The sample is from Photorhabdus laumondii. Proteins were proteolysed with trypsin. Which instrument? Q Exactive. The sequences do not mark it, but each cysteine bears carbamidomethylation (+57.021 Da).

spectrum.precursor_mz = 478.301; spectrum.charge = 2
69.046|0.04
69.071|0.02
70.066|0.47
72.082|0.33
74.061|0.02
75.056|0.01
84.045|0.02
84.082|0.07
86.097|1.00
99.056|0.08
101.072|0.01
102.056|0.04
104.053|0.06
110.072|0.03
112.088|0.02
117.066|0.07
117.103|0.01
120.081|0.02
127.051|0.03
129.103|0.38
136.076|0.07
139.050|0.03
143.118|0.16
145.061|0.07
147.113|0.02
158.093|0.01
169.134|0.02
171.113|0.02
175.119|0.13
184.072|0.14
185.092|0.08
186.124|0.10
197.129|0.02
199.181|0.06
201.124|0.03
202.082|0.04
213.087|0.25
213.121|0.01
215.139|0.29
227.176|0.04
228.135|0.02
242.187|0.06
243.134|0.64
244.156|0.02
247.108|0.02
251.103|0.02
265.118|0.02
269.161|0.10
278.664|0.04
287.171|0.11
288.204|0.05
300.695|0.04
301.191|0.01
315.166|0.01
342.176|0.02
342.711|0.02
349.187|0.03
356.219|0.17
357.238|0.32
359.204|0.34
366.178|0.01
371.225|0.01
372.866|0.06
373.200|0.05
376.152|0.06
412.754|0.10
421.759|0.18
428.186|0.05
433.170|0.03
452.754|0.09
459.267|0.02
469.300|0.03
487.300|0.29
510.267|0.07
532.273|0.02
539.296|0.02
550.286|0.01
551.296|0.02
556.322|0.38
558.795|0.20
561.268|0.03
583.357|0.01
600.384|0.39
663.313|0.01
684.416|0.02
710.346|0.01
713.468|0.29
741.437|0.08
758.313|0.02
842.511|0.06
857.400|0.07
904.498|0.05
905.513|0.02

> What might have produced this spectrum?
LEILKPSR (confident, 99%)

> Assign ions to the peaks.
175.119 y1+, 359.204 y3+, 487.300 y4+, 244.156 y4++, 600.384 y5+, 300.695 y5++, 713.468 y6+, 357.238 y6++, 842.511 y7+, 421.759 y7++, 243.134 b2+, 356.219 b3+, 469.300 b4+, 158.093 y1-NH3+, 342.176 y3-NH3+, 583.357 y5-NH3+, 412.754 y7-H2O++, 215.139 a2+, 185.092 int(PS), 199.181 int(IL-CO), 227.176 int(IL), 242.187 int(LK), 70.066 Imm-P, 84.045 Imm-E-H2O, 84.082 Imm-K-NH3, 86.097 Imm-L/I, 102.056 Imm-E, 112.088 Imm-R-NH3, 301.191 y5++ iso1
Further peaks fit a co-eluting peptide: GSGIPDYGKPGNIR (3+), giving 145.061 b2+, 202.082 b3+, 288.204 y2+, 315.166 b4+, 459.267 y4+, 556.322 y5+, 684.416 y6+, 741.437 y7+, 904.498 y8+